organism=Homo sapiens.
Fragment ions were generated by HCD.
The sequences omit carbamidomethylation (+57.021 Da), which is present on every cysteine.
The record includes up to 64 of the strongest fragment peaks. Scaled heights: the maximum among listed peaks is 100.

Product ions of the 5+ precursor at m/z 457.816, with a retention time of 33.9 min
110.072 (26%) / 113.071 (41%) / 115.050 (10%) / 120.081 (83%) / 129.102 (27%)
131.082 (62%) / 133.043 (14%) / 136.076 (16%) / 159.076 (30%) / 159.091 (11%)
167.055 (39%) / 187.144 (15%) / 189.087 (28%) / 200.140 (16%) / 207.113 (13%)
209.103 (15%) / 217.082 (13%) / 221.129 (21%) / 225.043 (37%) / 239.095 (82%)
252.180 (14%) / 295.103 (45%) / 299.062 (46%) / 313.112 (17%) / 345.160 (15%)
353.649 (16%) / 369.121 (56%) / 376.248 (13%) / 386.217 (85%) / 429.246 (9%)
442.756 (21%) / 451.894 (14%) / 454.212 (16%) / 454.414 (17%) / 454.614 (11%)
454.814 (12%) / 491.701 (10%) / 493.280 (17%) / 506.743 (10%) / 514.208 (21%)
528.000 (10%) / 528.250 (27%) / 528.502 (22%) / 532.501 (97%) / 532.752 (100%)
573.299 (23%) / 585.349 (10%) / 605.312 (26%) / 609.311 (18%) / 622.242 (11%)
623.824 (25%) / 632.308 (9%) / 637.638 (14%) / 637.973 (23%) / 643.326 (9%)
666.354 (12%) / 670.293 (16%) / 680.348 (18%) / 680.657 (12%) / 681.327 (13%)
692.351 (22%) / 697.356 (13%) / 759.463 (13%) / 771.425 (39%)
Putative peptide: GTSEDHQHFTCTIWRPQGK - 99%
Modifications: only the fixed ones
Molecular formula: C98H145N31O31S
Theoretical neutral mass: 2284.0443 Da
Bond coverage: 11 of 18
Protein: Myeloid-derived growth factor (MYDGF, Q969H8)
Organism: Homo sapiens
Observed mass: 2284.044 Da
Peaks accounted for:
- imm(H), 110.072
- imm(F), 120.081
- y1-H2O, 129.102
- a2, 131.082
- imm(C(cam)), 133.043
- b2, 159.076
- imm(W), 159.091
- y6++, 386.217
- y4, 429.246
- y7++, 442.756
- prec-H2O^5, 454.212
- prec-NH3^5, 454.414
- prec-NH3^5 M+1, 454.614
- prec-NH3^5 M+2, 454.814
- y8++, 493.280
- y9++, 573.299
- y5, 585.349
- y10++, 623.824
- y15+++, 637.638
- y15+++ M+1, 637.973
- y16+++, 680.657
- y11++, 697.356
- y6, 771.425